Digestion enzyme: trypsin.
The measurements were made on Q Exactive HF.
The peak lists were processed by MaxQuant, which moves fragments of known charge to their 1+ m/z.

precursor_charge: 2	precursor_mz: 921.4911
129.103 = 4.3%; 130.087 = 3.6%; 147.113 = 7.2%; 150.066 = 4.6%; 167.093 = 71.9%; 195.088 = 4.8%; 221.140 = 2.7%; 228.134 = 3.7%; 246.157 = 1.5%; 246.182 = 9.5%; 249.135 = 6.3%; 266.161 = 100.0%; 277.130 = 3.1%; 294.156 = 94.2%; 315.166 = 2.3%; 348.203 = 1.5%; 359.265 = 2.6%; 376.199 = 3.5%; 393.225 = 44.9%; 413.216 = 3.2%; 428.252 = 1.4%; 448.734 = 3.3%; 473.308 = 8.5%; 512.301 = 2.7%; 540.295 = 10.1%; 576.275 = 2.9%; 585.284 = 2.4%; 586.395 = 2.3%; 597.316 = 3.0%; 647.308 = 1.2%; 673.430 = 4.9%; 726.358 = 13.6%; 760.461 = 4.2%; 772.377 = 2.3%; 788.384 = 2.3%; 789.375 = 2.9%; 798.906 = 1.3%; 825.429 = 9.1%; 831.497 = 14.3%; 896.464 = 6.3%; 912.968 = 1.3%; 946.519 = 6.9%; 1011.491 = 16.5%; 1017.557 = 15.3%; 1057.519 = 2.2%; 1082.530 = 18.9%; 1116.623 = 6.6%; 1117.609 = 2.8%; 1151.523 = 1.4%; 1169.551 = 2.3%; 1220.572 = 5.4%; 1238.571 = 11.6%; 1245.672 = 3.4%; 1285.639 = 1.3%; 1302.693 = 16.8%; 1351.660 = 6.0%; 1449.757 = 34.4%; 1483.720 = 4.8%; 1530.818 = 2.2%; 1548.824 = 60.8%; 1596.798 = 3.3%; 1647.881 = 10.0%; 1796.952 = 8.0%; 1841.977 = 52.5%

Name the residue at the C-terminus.
That is lysine (K).

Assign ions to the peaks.
147.113 = y(1), 246.182 = y(2), 359.265 = y(3), 473.308 = y(4), 586.395 = y(5), 673.430 = y(6), 760.461 = y(7), 831.497 = y(8), 946.519 = y(9), 1017.557 = y(10), 1116.623 = y(11), 1245.672 = y(12), 1302.693 = y(13), 1449.757 = y(14), 1548.824 = y(15), 1647.881 = y(16), 294.156 = b(2), 393.225 = b(3), 540.295 = b(4), 597.316 = b(5), 726.358 = b(6), 825.429 = b(7), 896.464 = b(8), 448.734 = b(8)++, 1011.491 = b(9), 1082.530 = b(10), 1169.551 = b(11), 585.284 = b(11)++, 1483.720 = b(14), 1596.798 = b(15), 798.906 = b(15)++, 129.103 = y(1)-H2O, 130.087 = y(1)-NH3, 1530.818 = y(15)-H2O, 576.275 = b(11)-H2O++, 1238.571 = b(12)-H2O, 1351.660 = b(13)-H2O, 167.093 = a(1), 266.161 = a(2), 512.301 = a(4), 1841.977 = prec, 228.134 = int LN, 315.166 = int SLN, 428.252 = int SLNI

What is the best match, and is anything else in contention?
H[Carbamidomethyl]VVFGEVADASSLNIVK
Posterior probability: 85%
Could also be: [Carbamidomethyl]-HVVFGEVADASSLNIVK (confidence 5%)
Positional isomers that this scan does not fully resolve.

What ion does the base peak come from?
Ion a(2) is the peak at m/z 266.161: the first 2 residues (HV), charge 1+, minus CO.